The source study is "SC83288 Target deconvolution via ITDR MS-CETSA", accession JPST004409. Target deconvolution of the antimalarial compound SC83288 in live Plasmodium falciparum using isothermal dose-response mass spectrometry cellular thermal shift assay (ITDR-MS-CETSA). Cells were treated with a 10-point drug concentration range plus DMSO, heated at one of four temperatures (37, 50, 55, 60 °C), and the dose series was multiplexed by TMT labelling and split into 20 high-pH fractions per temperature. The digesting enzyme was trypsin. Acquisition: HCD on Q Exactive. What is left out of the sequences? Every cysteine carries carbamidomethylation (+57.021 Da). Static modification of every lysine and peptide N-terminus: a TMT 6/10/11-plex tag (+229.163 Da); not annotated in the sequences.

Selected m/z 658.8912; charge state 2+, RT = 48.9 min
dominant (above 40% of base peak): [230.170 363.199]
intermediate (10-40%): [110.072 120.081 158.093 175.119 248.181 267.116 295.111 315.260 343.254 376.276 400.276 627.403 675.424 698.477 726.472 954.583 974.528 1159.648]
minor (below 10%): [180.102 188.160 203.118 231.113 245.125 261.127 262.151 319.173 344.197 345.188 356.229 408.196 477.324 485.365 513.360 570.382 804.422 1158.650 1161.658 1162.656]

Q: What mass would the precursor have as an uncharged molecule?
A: By the relation M = (m/z − 1.00728) × 2, M is 1315.768 Da.

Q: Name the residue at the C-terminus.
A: The residue is arginine (R).

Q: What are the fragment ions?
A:
175.119 y1 +R
262.151 y2 +S
363.199 y3 +T
804.422 y8
974.528 y10 +GL
343.254 b1 +I
400.276 b2 +G
513.360 b3 +L
570.382 b4 +G
627.403 b5 +G
726.472 b6 +V
954.583 b8 +LD
158.093 y1-NH3
245.125 y2-NH3
345.188 y3-H2O
315.260 a1
485.365 a3
698.477 a6
230.170 intact tag

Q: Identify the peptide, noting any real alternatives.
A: IGLGGVLDTSR 0.99

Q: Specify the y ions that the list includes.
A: y1, y2, y3, y8 and y10.